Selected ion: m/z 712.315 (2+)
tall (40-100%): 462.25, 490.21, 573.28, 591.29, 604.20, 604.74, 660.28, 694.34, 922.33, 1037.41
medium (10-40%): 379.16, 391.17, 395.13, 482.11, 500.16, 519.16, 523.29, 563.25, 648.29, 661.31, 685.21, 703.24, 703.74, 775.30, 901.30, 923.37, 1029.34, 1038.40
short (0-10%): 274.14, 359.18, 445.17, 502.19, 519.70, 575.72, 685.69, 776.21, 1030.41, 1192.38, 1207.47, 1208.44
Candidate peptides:
- SEGIDFDHQYGR (0.99)
Modified residues: none | Chemical formula: C61H86N18O22 | Matched intensity: 48% | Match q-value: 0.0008 | Protein: General transcription and DNA repair factor IIH helicase subunit XPD/RAD3 (RAD3, P06839) | Taxon: Saccharomyces cerevisiae | Precursor neutral mass: 1422.615 Da
Explained peaks:
| m/z | ion |
|---|---|
| 395.13 | y(3) |
| 523.29 | y(4) |
| 660.28 | y(5) |
| 775.30 | y(6) |
| 922.33 | y(7) |
| 1037.41 | y(8) |
| 519.16 | y(8)++ |
| 575.72 | y(9)++ |
| 1207.47 | y(10) |
| 604.20 | y(10)++ |
| 274.14 | b(3) |
| 502.19 | b(5) |
| 901.30 | b(8) |
| 1029.34 | b(9) |
| 1192.38 | b(10) |
| 379.16 | y(6)-H2O++ |
| 359.18 | a(4) |
| 703.24 | p-H2O++ |
| 661.31 | y(5) M+1 |
| 776.21 | y(6) M+1 |
| 923.37 | y(7) M+1 |
| 1030.41 | b(9) M+1 |
| 1038.40 | y(8) M+1 |
| 1208.44 | y(10) M+1 |

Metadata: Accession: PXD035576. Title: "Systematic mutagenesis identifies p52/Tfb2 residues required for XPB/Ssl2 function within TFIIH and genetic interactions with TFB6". Source species: Saccharomyces cerevisiae. Sample details: material: Rad3-protein A immunoprecipitate (TFIIH) from whole-cell extract; medium: CSM minus leucine; extract: IgG pull-down, TEV elution, trypsin digest. Proteins were proteolysed with trypsin. The mass spectrometer used for acquisition was Orbitrap Eclipse. Fragment tolerance: 0.5 m/z.